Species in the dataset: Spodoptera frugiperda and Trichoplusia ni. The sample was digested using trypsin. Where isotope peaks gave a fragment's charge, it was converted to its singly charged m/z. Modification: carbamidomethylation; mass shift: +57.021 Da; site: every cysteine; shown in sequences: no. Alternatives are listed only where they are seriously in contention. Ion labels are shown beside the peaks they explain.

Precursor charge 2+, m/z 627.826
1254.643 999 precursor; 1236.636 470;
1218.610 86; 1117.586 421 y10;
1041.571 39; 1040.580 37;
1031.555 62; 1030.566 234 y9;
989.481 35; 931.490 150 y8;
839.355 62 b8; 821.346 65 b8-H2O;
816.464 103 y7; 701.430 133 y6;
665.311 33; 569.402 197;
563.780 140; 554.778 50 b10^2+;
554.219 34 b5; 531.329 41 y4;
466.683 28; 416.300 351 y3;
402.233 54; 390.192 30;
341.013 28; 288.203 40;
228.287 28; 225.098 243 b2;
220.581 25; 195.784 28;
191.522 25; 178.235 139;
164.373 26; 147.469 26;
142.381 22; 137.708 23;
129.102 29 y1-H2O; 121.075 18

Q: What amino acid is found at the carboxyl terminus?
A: K, lysine.

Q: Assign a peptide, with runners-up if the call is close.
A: HSVDDGLDLRK, 0.99

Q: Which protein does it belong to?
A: Cullin-associated NEDD8-dissociated protein 1 (LOC118274220, A0A2H1WDM1, Spodoptera frugiperda), residues 1094 to 1104 (other genes whose proteins hold it: 1).

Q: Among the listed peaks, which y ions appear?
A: y3, y4, y6, y7, y8, y9 and y10.

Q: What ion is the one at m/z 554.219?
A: The peak at m/z 554.219 comes from b5, that is, the first 5 residues (HSVDD), charge 1+.